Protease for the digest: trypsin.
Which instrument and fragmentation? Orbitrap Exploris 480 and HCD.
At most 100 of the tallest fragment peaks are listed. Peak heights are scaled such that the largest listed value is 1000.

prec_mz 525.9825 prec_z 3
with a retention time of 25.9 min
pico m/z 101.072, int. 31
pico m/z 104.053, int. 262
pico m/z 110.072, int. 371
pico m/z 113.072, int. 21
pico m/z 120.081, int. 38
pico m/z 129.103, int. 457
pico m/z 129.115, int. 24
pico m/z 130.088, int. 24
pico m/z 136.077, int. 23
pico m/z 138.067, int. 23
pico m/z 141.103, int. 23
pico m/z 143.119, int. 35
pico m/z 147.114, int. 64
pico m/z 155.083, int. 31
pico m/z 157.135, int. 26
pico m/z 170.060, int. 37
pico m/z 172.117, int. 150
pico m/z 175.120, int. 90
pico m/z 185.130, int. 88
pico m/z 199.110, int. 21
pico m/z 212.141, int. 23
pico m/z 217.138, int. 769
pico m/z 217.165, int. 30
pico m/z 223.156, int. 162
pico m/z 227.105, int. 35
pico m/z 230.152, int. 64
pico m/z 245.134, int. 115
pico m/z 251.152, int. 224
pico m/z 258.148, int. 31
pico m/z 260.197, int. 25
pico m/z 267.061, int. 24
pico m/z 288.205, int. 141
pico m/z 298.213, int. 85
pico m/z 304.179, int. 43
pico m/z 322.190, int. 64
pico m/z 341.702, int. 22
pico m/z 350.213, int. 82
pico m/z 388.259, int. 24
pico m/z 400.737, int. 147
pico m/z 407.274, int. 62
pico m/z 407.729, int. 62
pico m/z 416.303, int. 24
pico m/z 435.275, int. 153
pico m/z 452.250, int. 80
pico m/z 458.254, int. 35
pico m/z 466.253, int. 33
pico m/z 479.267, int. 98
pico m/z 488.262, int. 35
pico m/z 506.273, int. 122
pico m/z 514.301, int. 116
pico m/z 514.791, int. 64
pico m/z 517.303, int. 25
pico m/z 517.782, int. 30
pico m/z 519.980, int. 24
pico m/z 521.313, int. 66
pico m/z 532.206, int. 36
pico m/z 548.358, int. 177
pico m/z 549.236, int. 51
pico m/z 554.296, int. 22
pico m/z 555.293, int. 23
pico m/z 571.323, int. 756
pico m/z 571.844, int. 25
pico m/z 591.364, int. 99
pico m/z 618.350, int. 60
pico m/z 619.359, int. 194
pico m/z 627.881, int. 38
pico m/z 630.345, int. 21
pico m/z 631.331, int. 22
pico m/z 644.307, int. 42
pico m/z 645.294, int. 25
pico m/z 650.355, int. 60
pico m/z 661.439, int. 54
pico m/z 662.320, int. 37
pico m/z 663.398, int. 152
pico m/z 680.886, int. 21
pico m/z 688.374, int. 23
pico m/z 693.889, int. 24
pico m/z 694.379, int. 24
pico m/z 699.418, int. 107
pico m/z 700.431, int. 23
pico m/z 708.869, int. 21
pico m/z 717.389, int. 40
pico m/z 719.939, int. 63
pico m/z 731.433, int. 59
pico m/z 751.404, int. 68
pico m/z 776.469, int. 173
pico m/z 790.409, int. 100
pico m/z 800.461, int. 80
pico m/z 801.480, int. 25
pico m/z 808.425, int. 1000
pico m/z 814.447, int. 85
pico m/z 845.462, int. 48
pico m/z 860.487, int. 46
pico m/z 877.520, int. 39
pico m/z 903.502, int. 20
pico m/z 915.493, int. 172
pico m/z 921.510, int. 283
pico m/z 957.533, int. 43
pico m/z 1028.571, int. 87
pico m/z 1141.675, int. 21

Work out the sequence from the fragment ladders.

The precursor m/z of 525.9825 at charge 3+ translates to a neutral mass of 1574.926 Da.

Take water plus a proton (19.018) as the start and read the y series from the C-terminus:
y1 175.120: +156.102 = R
y2 288.205: +113.085 = L/I
y4 514.301: +226.096 = a gap consistent with E + P
y5 571.323: +57.022 = G
y6 699.418: +128.095 = K
y7 800.461: +101.043 = T
y8 915.493: +115.032 = D
y9 1028.571: +113.078 = L/I
Subtract the last y ion from the whole peptide (MH+): 547.36 = an unresolved gap

b series, read from the N-terminus, starting from a proton (1.007):
b2 251.152: +250.145 = a gap consistent with H + L/I
b3 322.190: +71.038 = A
b4 435.275: +113.085 = L/I
b5 548.358: +113.083 = L/I
b6 661.439: +113.081 = L/I
b7 776.469: +115.030 = D
b8 877.520: +101.051 = T

Partial sequence: [gap 250.145]ALLLDTKG[gap 226.096]LR. L = Leu or Ile.

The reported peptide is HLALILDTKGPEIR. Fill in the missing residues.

Gap 250.145 -> HL (250.143)
Gap 226.096 -> PE (226.095)
Total: 1574.914 Da calculated, 1574.926 Da from the precursor.

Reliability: firm
What each peak is: 110.072 imm(H), 129.115 imm(R), 155.083 internal GP, 157.135 internal LA-CO, 175.120 y_1, 185.130 internal LA, 199.110 internal PE-CO, 212.141 internal TK-H2O, 223.156 a_2, 227.105 internal PE, 230.152 internal TK, 251.152 b_2, 288.205 y_2, 298.213 internal LAL, 304.179 b_3-H2O, 322.190 b_3, 341.702 y_6-NH3++, 350.213 y_6++, 400.737 y_7++, 435.275 b_4, 458.254 y_8++, 514.301 y_4, 514.791 y_9++, 519.980 precursor-H2O+++, 548.358 b_5, 554.296 y_5-NH3, 571.323 y_5, 619.359 y_11-NH3++, 627.881 y_11++, 661.439 b_6, 663.398 y_12++, 699.418 y_6, 719.939 y_13++, 776.469 b_7, 800.461 y_7, 877.520 b_8, 915.493 y_8, 1028.571 y_9, 1141.675 y_10
Probably mixed in: MLGTENFLK (2+, m/z 526.78): 147.114 y_1, 245.134 b_2, 260.197 y_2, 521.313 y_4, 650.355 y_5, 751.404 y_6, 808.425 y_7, 921.510 y_8